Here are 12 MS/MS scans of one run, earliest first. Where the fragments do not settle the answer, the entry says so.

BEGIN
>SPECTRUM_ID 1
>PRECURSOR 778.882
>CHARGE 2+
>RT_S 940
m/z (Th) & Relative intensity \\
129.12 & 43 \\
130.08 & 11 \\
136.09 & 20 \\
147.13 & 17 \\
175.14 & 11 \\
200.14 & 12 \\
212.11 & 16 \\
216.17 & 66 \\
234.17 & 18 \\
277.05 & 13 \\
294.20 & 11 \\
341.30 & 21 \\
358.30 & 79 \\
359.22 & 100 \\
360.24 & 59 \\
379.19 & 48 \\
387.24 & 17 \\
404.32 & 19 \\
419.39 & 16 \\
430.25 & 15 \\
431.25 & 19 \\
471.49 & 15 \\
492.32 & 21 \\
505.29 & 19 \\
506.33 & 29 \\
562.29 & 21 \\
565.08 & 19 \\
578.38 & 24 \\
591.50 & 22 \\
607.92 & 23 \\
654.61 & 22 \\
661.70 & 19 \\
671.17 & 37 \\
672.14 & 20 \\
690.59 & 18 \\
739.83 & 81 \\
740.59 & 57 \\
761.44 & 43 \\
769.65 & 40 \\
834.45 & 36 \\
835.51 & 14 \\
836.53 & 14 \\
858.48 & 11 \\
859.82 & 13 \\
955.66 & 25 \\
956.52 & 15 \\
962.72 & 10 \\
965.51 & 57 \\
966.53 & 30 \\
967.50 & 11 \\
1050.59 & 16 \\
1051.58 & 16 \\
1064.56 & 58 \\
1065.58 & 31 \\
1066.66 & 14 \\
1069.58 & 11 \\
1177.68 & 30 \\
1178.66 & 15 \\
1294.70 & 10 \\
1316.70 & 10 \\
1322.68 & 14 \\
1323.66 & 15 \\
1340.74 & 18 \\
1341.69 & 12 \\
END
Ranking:
- TNYLVMGRDSGQSK selected as M+1 (almost certain)
Elemental formula: C64H106N20O23S
Share of listed intensity explained: 46%
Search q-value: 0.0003
Fragment matches: b2 = 216.17 | y10 = 1064.56 | y9 = 965.51 | b3 = 379.19 | b7-H2O = 761.44 | y1-H2O = 129.12 | prec-H2O++ = 769.65 | y12++ = 671.17 | y8 = 834.45 | y10 iso1 = 1065.58 | y9 iso1 = 966.53 | y11 = 1177.68 | y5 = 506.33 | b5 = 591.50 | b4 = 492.32 | Y immonium = 136.09 | y12 = 1340.74 | y2 = 234.17 | y1 = 147.13 | b9 = 1050.59 | y4 = 419.39 | y11 iso1 = 1178.66 | y12-NH3 = 1323.66 | y8 iso1 = 835.51 | b12 = 1322.68 | y12 iso1 = 1341.69 | a12 = 1294.70

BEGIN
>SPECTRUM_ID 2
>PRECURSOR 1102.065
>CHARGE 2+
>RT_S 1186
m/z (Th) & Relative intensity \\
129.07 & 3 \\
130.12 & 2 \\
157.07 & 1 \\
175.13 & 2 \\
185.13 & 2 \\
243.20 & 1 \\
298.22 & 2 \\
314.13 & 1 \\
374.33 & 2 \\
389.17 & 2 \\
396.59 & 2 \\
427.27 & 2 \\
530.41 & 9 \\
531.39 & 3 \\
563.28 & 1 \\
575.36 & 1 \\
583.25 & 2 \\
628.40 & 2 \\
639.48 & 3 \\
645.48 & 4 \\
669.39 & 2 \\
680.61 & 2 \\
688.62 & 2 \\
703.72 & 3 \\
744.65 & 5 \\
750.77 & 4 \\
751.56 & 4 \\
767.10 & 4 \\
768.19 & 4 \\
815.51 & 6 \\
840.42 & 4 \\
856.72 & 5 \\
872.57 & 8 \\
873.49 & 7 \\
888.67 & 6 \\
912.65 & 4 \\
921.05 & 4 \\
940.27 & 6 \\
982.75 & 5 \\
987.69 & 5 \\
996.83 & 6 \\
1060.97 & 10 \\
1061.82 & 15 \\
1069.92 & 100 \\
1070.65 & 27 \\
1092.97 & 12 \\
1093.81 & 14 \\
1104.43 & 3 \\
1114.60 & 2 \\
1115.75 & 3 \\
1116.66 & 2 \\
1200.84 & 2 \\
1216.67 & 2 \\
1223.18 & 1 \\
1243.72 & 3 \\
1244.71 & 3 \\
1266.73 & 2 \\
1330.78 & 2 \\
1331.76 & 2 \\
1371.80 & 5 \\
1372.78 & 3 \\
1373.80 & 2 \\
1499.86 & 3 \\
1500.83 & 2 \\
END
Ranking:
- ALIEM(ox)EKQQQDQVDRNIK selected as M+1 (almost certain)
Elemental formula: C91H156N28O33S
Share of listed intensity explained: 32%
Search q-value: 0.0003
Fragment matches: b9-NH3 = 1070.65 | prec-H2O++ = 1092.97 | y4 = 530.41 | y7 = 872.57 | y14++ = 888.67 | y6 = 744.65 | y11 = 1371.80 | y8 = 987.69 | y5 = 645.48 | y10 = 1243.72 | y10 iso1 = 1244.71 | y4 iso1 = 531.39 | y11 iso1 = 1372.78 | y9 = 1115.75 | y12 = 1499.86 | y5-NH3 = 628.40 | b2 = 185.13 | y9 iso1 = 1116.66 | b4 = 427.27 | b11 = 1330.78 | b11 iso1 = 1331.76 | y3 = 374.33 | y12 iso1 = 1500.83

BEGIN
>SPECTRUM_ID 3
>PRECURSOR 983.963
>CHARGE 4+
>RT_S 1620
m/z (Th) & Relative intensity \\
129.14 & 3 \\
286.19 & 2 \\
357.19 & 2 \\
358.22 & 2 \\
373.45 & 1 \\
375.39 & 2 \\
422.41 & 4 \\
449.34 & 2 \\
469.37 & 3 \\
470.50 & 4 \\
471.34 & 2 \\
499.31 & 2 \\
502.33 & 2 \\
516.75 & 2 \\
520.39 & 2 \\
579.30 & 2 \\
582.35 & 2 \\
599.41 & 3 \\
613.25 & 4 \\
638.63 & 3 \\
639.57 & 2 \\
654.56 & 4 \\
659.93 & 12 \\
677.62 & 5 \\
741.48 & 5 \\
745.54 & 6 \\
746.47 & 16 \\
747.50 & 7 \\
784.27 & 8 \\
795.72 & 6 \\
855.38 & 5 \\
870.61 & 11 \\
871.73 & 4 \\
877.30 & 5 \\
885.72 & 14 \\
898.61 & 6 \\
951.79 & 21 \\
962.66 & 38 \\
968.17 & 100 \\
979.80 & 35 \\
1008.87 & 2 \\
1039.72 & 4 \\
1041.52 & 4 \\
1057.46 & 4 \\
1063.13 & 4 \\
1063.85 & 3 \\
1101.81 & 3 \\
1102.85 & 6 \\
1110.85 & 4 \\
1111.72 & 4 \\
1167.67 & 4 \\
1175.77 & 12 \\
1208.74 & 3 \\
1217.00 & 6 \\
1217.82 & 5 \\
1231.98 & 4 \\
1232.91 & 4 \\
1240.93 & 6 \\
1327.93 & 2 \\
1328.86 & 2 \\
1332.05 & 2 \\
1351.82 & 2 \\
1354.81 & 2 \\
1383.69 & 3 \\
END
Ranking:
- RPQYSNPPVQGEVMEGADNQGAGEQGRPVRQNM(ox)YR selected as M+1 (about even)
- RPQYSNPPVQGEVMEGADNQGAGEQGRPVRQ(deam)NM(ox)YR (less likely)
- RPQYSNPPVQGEVMEGADN(deam)QGAGEQGRPVRQNM(ox)YR (less likely)
- RPQYSNPPVQGEVMEGADNQGAGEQ(deam)GRPVRQNM(ox)YR (less likely)
Fragment matches (first sequence): b27+++ = 951.79 | b6 = 746.47 | b16++ = 885.72 | y17+++ = 659.93 | b6 iso1 = 747.50 | b9 = 1039.72 | b7++ = 422.41 | y20++ = 1110.85 | b10 = 1167.67 | a1 = 129.14 | y4 = 599.41 | y24++ = 1354.81

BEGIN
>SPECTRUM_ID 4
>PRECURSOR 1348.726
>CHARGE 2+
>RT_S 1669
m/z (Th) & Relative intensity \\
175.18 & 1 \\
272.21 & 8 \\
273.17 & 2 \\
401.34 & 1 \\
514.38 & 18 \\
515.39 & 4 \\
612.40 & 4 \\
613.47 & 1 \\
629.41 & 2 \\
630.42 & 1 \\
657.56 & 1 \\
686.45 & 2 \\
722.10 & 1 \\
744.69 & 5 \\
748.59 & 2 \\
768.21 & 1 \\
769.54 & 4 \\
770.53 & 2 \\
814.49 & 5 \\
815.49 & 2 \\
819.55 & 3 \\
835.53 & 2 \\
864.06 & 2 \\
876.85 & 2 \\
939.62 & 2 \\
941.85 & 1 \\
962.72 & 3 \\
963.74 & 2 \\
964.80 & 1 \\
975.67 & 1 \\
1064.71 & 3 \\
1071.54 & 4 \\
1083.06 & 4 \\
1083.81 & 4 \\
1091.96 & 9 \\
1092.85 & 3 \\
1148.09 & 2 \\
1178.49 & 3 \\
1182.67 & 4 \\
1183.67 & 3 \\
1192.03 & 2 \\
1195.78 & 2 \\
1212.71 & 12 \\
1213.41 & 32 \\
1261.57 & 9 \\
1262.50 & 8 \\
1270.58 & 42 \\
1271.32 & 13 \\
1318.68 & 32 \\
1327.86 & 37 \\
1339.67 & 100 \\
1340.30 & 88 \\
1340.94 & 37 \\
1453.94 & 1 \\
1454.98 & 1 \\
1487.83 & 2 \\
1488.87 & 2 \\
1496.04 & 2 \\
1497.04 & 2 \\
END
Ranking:
- INIPPQRGPRPIREAGEQGDIEPR selected as M+1 (almost certain)
Elemental formula: C115H191N39O36
Share of listed intensity explained: 18%
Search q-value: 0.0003
Fragment matches: y4 = 514.38 | b22++ = 1212.71 | b20++ = 1091.96 | b23++ = 1261.57 | y2 = 272.21 | y7 = 814.49 | y4 iso1 = 515.39 | y5-NH3 = 612.40 | y11-H2O = 1182.67 | y10 = 1071.54 | y11-H2O iso1 = 1183.67 | b7 = 819.55 | b13 = 1496.04 | b13 iso1 = 1497.04 | y5 = 629.41 | y7 iso1 = 815.49 | y5-NH3 iso1 = 613.47 | y1 = 175.18 | y5 iso1 = 630.42

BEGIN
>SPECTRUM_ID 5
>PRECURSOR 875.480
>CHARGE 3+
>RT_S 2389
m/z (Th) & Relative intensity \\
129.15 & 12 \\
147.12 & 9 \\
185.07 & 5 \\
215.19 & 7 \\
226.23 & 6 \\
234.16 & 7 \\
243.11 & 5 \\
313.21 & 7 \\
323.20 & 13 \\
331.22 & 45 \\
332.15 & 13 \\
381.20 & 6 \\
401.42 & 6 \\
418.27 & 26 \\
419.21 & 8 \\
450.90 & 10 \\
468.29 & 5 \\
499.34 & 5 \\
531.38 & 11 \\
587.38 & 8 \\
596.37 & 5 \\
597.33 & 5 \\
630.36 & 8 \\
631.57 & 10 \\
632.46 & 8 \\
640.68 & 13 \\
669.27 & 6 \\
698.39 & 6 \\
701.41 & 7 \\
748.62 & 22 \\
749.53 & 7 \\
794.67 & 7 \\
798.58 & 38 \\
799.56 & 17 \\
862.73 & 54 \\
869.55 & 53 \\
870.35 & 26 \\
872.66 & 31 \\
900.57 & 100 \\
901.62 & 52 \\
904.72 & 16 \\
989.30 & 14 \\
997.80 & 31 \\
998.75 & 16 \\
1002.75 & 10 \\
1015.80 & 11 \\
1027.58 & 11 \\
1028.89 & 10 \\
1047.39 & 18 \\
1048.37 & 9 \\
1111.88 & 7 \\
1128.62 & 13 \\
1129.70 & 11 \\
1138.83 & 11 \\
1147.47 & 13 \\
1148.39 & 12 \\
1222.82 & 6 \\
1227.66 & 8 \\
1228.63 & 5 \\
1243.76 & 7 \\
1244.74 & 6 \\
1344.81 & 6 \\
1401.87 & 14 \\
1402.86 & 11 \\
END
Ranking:
- VAFLRQNAPPKGTDTQTPAVLSPSK selected as M+1 (almost certain)
Elemental formula: C116H191N33O36
Share of listed intensity explained: 72%
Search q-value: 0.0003
Fragment matches: b8 = 900.57 | y17++ = 862.73 | prec-H2O+++ = 869.55 | b8 iso1 = 901.62 | y3 = 331.22 | y8 = 798.58 | b19++ or b9 = 997.80 | a8 = 872.66 | y4 = 418.27 | b14++ = 748.62 | b20++ = 1047.39 | y8 iso1 = 799.56 | b17-H2O++ = 904.72 | y14 = 1401.87 | b12++ = 640.68 | b22++ = 1147.47 | y11 = 1128.62 | y1-H2O = 129.15 | y11 iso1 = 1129.70 | y14 iso1 = 1402.86 | y5 = 531.38 | y10 = 1027.58 | b8++ = 450.90 | y1 = 147.12 | y4 iso1 = 419.21 | b5 = 587.38 | y6 = 630.36 | y12 = 1243.76 | y2 = 234.16 | y3-H2O = 313.21 | y12 iso1 = 1244.74 | b11 = 1222.82 | y13 = 1344.81

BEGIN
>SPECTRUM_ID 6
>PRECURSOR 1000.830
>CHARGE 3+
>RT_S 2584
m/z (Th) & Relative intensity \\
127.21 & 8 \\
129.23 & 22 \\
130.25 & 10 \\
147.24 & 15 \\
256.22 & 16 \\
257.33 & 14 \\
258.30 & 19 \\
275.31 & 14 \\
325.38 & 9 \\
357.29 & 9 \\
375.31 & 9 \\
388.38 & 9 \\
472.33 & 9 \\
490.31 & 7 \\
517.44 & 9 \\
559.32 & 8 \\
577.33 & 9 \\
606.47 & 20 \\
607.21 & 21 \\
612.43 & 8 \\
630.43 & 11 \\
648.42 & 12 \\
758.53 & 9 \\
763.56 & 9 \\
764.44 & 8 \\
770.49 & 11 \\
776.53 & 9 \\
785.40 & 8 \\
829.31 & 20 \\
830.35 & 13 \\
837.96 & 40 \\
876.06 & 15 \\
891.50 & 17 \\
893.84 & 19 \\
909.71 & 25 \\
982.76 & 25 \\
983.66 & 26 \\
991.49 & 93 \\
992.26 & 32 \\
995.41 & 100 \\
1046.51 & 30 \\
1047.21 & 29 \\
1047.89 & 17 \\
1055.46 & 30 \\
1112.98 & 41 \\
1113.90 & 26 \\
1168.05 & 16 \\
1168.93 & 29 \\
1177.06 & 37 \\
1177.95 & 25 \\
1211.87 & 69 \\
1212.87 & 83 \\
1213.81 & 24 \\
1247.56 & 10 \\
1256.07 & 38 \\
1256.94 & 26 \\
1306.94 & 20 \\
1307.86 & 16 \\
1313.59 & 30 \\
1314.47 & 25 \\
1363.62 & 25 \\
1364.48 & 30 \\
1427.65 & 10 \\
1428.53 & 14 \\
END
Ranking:
- GSETDSAQDQPVKMN(deam)SLPAERIQEIQK (highly likely)
Elemental formula: C124H206N36O48S
Share of listed intensity explained: 54%
Fragment matches: y17++ = 991.49 | y21++ = 1212.87 | y10 = 1211.87 | y19++ or b21-H2O++ = 1112.98 | y22+++ = 837.96 | y22++ = 1256.07 | y20++ = 1177.06 | y18++ = 1055.46 | y24++ = 1364.48 | y23++ = 1313.59 | b25++ = 1363.62 | y17-H2O++ = 982.76 | b24++ or y11-H2O = 1306.94 | y10++ = 606.47 | y15++ = 893.84 | b9 = 891.50 | b3-H2O = 256.22 | y1 = 147.24 | y2 = 275.31 | y25++ = 1428.53 | b7 = 648.42 | b26++ = 1427.65 | y3 = 388.38 | y6 = 758.53 | b6 = 577.33 | y4 = 517.44 | b4 = 375.31 | b4-H2O = 357.29 | y20+++ = 785.40 | b6-H2O = 559.32 | b2-H2O = 127.21 | b5 = 490.31

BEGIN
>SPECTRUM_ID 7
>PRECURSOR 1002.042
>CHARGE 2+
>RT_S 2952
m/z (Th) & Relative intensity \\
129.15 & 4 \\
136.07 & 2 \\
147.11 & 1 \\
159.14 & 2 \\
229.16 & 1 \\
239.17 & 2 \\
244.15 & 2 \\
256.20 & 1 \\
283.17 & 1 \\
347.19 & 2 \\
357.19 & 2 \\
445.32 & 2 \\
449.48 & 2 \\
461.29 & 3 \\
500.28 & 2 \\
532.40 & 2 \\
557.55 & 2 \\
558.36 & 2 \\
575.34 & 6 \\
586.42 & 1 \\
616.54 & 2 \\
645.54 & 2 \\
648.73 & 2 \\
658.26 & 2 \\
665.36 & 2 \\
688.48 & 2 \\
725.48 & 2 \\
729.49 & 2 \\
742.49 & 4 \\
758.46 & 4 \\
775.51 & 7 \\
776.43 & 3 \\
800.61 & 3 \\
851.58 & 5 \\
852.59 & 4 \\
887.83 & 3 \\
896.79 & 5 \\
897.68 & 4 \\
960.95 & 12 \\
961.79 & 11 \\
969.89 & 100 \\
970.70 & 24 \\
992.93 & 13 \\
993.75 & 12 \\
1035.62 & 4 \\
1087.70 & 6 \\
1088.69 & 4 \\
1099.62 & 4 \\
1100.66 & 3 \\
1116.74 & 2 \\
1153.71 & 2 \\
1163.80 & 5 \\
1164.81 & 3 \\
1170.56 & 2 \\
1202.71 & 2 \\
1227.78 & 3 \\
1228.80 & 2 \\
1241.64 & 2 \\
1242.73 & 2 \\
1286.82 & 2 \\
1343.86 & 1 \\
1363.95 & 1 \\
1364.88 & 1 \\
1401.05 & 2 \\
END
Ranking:
- VRM(ox)NVLADALKSINNAEK selected as M+1 (almost certain)
Elemental formula: C84H148N26O28S
Share of listed intensity explained: 23%
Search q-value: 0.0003
Fragment matches: prec-H2O++ = 992.93 | y7 = 775.51 | y5 = 575.34 | y10 = 1087.70 | y1-H2O = 129.15 | b10 = 1099.62 | y7-NH3 = 758.46 | y10 iso1 = 1088.69 | y4 = 461.29 | b11 = 1227.78 | b10 iso1 = 1100.66 | y7 iso1 = 776.43 | y11 = 1202.71 | a12 = 1286.82 | y6 = 688.48 | b11 iso1 = 1228.80 | b6 = 729.49 | b4-NH3 = 500.28 | b2-NH3 = 239.17 | b2 = 256.20

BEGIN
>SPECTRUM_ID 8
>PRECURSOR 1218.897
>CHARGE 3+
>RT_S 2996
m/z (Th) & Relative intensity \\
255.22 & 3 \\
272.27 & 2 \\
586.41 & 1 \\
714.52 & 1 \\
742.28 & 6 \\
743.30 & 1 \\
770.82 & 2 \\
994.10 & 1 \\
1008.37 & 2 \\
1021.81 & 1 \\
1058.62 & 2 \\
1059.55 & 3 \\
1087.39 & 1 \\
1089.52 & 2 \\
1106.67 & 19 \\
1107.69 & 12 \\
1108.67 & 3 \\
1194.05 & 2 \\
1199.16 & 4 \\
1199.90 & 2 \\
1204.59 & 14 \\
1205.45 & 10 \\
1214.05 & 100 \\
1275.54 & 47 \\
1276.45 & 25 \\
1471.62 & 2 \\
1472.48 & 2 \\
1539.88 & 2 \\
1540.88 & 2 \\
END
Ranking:
- GPANGFR(me)GGYDGYRPSFSNTPNSGYTQSQFSAPR (less likely)
Fragment matches: y23++ = 1275.54 | b11 = 1106.67 | b11 iso1 = 1107.69 | b14++ = 742.28 | y2-NH3 = 255.22 | y27++ = 1471.62 | b19++ = 1008.37 | y2 = 272.27 | b7 = 714.52

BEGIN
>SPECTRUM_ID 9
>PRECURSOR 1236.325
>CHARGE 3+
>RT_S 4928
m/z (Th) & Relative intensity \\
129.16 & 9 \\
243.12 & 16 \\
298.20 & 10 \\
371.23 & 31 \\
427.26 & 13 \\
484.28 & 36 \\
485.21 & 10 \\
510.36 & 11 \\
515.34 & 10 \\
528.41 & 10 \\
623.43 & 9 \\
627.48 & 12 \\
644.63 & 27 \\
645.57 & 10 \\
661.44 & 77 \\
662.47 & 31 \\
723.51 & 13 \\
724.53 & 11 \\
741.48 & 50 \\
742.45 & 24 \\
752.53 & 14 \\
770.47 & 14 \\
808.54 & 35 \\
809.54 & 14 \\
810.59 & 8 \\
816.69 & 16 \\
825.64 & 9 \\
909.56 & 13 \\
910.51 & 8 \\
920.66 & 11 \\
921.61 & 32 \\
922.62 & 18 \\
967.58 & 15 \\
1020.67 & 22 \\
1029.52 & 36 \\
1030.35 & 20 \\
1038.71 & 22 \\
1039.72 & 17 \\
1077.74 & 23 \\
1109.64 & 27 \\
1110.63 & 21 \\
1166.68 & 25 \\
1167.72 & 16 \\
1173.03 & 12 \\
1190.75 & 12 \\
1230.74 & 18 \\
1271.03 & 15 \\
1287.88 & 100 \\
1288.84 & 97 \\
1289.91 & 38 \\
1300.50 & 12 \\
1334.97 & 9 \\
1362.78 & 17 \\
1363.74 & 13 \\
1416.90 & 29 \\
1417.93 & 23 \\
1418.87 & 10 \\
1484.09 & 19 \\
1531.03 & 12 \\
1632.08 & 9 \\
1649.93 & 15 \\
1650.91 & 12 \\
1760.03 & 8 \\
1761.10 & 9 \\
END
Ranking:
- NQQLKEPEAAGPVGTEPTVETLEPLGVLFPSTTKK selected as M+1 (almost certain)
Elemental formula: C165H269N41O55
Share of listed intensity explained: 75%
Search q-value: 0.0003
Fragment matches: y12 = 1287.88 | y12 iso1 = 1288.84 | y6 = 661.44 | b6 = 741.48 | b4 = 484.28 | y19++ or b20-H2O++ = 1029.52 | y7 = 808.54 | y8 = 921.61 | b3 = 371.23 | y6 iso1 = 662.47 | y13 = 1416.90 | b10 = 1109.64 | y12++ = 644.63 | b11 = 1166.68 | b6 iso1 = 742.45 | y10 = 1077.74 | y13 iso1 = 1417.93 | b20++ or b9 = 1038.71 | y9 = 1020.67 | b10 iso1 = 1110.63 | y8 iso1 = 922.62 | b13 = 1362.78 | b11 iso1 = 1167.72 | b2 = 243.12 | b16 = 1649.93 | y24++ = 1271.03 | b8 = 967.58 | y7 iso1 = 809.54 | b13 iso1 = 1363.74 | b6-H2O = 723.51 | y11 = 1190.75 | y22++ = 1173.03 | b16 iso1 = 1650.91 | b4 iso1 = 485.21 | b16++ = 825.64 | y26++ or b26-H2O++ = 1334.97 | y16 iso1 = 1761.10 | y1-H2O = 129.16 | y16 = 1760.03

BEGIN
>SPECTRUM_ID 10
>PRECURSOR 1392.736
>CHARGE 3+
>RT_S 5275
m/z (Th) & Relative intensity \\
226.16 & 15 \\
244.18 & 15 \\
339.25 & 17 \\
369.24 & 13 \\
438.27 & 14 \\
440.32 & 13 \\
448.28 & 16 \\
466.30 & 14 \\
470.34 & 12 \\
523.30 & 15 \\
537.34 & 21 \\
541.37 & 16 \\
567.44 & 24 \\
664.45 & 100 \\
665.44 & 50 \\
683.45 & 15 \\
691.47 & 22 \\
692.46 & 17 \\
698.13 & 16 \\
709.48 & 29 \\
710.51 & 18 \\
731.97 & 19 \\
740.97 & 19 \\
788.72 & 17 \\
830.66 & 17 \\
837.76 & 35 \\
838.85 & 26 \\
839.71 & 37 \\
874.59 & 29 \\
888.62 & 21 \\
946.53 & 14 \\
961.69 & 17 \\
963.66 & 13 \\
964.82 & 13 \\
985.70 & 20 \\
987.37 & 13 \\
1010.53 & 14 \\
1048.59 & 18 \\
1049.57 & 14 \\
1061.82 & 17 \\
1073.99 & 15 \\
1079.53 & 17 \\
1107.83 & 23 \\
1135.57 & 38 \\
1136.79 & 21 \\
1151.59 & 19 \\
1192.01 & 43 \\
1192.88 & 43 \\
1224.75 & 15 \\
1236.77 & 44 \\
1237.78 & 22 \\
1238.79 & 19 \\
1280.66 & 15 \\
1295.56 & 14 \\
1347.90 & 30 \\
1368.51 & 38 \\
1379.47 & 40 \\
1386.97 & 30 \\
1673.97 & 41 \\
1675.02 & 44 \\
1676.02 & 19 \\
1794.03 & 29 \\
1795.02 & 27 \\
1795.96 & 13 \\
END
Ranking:
- EVEQPRPQDSNLSLTVPAPTVAATPQLVTSSSPLPPPEPK selected as M+1 (highly likely)
Elemental formula: C184H300N48O62
Share of listed intensity explained: 46%
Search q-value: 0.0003
Fragment matches: y6 = 664.45 | y6 iso1 = 665.44 | y12 = 1236.77 | y16 iso1 = 1675.02 | y24++ = 1192.01 | y16 = 1673.97 | y11 = 1135.57 | y16++ = 837.76 | y8 = 874.59 | b16 = 1794.03 | b16 iso1 = 1795.02 | y5 = 567.44 | y22++ = 1107.83 | y12 iso1 = 1237.78 | b13++ = 740.97 | y10 = 1048.59 | y9 = 961.69 | b9 = 1079.53 | y2-H2O = 226.16 | b11 = 1280.66 | y2 = 244.18 | y10 iso1 = 1049.57 | y4 = 470.34

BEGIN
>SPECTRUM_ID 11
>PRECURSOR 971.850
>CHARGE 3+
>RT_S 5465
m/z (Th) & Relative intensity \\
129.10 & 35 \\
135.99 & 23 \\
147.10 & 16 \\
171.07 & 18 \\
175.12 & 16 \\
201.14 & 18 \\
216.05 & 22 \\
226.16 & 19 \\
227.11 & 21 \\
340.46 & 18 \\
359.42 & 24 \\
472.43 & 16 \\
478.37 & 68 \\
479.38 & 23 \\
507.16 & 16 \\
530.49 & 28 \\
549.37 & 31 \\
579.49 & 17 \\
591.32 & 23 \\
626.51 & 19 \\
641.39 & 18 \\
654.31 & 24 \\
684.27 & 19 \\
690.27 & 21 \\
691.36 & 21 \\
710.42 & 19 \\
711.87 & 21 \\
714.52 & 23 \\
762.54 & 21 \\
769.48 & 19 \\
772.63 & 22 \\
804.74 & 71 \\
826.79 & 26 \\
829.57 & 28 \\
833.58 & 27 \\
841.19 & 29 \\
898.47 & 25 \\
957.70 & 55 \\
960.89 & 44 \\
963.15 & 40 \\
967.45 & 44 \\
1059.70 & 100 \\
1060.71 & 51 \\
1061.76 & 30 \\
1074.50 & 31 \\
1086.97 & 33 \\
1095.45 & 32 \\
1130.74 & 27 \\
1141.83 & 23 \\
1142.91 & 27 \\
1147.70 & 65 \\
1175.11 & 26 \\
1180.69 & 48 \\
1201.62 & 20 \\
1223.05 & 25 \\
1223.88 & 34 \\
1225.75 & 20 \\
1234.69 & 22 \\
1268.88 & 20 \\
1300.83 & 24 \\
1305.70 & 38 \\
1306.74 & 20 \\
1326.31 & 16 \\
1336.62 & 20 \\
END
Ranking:
- VFSLQSKEEQEPPILQPEIEIPSFK selected as M+1 (highly likely)
Elemental formula: C134H210N30O42
Share of listed intensity explained: 31%
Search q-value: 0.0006
Fragment matches: y9 = 1059.70 | y14++ = 804.74 | y4 = 478.37 | y9 iso1 = 1060.71 | b11 = 1305.70 | y1-H2O = 129.10 | y9++ = 530.49 | y7 = 833.58 | y11 = 1300.83 | y4 iso1 = 479.38 | y5 = 591.32 | b7-H2O = 772.63 | a7 = 762.54 | b11 iso1 = 1306.74 | y1 = 147.10

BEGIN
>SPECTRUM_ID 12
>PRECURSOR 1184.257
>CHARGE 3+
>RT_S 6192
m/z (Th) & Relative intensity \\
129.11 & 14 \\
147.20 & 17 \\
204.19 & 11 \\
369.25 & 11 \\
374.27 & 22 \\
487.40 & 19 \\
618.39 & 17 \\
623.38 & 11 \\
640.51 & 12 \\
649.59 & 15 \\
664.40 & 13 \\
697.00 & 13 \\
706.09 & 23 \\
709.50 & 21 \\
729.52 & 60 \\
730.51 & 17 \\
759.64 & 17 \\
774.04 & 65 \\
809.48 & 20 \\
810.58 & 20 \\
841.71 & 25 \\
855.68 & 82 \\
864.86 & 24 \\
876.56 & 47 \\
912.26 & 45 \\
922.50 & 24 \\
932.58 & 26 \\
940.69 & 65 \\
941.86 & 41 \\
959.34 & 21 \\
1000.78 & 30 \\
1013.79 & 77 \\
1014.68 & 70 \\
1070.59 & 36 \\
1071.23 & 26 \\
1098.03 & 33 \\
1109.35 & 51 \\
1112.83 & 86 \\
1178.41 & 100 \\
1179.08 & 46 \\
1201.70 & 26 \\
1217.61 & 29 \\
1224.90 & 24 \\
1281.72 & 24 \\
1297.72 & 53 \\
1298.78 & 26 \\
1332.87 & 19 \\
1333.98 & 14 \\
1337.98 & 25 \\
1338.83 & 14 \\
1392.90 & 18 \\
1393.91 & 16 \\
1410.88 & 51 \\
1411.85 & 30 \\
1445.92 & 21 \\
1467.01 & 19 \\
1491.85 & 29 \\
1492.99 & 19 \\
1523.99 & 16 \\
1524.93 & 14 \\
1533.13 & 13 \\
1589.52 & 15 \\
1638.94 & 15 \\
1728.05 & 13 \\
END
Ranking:
- SSLSEKGRQEDAEEYLGFILNGLHEEMLNLK selected as M+1 (highly likely)
Elemental formula: C154H245N41O53S
Share of listed intensity explained: 51%
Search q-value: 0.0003
Fragment matches: b15++ = 855.68 | y8 or b18++ = 1013.79 | b14++ = 774.04 | b17++ = 940.69 | y6-H2O = 729.52 | y11 = 1297.72 | y12 = 1410.88 | y7 = 876.56 | b16++ = 912.26 | b19++ = 1070.59 | y12 iso1 = 1411.85 | b11 = 1217.61 | y11 iso1 = 1298.78 | b24++ = 1337.98 | y15++ = 864.86 | y21++ = 1224.90 | y12++ or y18-H2O+++ = 706.09 | y3 = 374.27 | b13++ = 709.50 | b26++ = 1467.01 | y4 = 487.40 | y12-H2O = 1392.90 | y1 = 147.20 | y5 = 618.39 | y13 or y26++ = 1523.99 | y12-H2O iso1 = 1393.91 | y11++ = 649.59 | y1-H2O = 129.11 | y15 = 1728.05

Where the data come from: Origin (species): Homo sapiens. Conditions of this sample: strain: HEK293T; material: cells; extract: GFP-Trap immunoprecipitate, on-bead tryptic digest. The sample was digested using trypsin. The fragmentation method was HCD, and the measurements were made on Orbitrap Fusion. The fragment scans are low resolution (about ±0.5 m/z).